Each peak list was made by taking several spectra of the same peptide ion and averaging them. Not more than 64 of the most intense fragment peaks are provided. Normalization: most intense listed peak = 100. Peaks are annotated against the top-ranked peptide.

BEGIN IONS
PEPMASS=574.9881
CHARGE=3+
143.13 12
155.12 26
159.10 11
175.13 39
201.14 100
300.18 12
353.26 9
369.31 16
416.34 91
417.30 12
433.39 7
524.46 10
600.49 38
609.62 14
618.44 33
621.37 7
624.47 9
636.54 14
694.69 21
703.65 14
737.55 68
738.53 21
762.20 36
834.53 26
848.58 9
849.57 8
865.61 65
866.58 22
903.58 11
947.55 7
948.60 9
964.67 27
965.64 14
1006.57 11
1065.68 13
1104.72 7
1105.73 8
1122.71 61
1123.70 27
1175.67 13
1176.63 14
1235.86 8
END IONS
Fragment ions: y1 +R 175.13; y5 600.49; y6 +H 737.55; y7 +Q 865.61; y7^2+ 433.39; y8 +V 964.67; y9 +T 1065.68; y10 +G 1122.71; y11 +I 1235.86; y11^2+ 618.44; y14^2+ +VST 762.20; b2 +AE 201.14; b3 +V 300.18; y7-NH3 848.58; y8-NH3 947.55; y9-H2O^2+ 524.46; y10-H2O 1104.72; y11-H2O^2+ 609.62; y13-H2O^2+ 703.65; y6 isotope 738.53; y7 isotope 866.58; y8 isotope 965.64
Proposed sequence: AEVSTIGTVQHVNLVR - 99%
Modified residues: none | Calculated monoisotopic mass: 1721.9424 Da

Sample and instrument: The origin of the sample is Zea mays. Method used for fragmentation: HCD. Fragment masses are of low resolution, good to about 0.5 m/z.